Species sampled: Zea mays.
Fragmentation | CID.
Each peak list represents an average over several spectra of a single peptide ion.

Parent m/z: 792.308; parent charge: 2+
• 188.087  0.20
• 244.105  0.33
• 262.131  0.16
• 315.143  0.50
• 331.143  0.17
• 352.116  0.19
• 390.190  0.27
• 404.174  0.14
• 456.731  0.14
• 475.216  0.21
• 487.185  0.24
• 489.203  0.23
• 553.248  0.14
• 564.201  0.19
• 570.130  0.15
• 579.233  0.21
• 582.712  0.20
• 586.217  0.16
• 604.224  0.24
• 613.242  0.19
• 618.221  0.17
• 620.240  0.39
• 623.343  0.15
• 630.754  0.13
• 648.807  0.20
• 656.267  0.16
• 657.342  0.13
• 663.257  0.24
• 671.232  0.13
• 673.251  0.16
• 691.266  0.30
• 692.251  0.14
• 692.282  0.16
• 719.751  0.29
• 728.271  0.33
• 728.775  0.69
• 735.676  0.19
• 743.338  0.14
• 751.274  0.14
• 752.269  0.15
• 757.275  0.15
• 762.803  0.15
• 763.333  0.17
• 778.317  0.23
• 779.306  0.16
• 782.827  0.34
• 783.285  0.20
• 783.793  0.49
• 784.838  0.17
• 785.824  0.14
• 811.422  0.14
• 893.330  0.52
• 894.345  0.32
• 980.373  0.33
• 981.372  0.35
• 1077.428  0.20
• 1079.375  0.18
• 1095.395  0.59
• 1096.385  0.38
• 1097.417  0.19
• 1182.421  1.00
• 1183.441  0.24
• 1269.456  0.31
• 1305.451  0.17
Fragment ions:
- y12, 1182.421
- y11, 1095.395
- b9, 893.330
- b3, 315.143
- p-NH3++, 783.793
- y6, 620.240
- y11 M+1, 1096.385
- y10 M+1, 981.372
- internal-GW, 244.105
- y14++, 728.271
- y10, 980.373
- b9 M+1, 894.345
- y13, 1269.456
- b7, 691.266
- y14-NH3++, 719.751
- y4, 390.190
- a7, 663.257
- y12 M+1, 1183.441
- b6, 604.224
- b5, 489.203
- y8, 778.317
- p-H2O++, 783.285
- y12-H2O++, 582.712
- b11, 1079.375
- b6-H2O, 586.217
- b7-H2O, 673.251
- y2, 262.131
Putative peptide: AGWSSDSDSADDGADK
Confidence in the match: 0.99
Elemental formula: C62H90N18O31
Monoisotopic mass: 1582.6019 Da
Explained intensity: 57%
Cleavages seen: 12 of 15
Order not fixed by the main ion series: A1-G2, G13-A14, D15-K16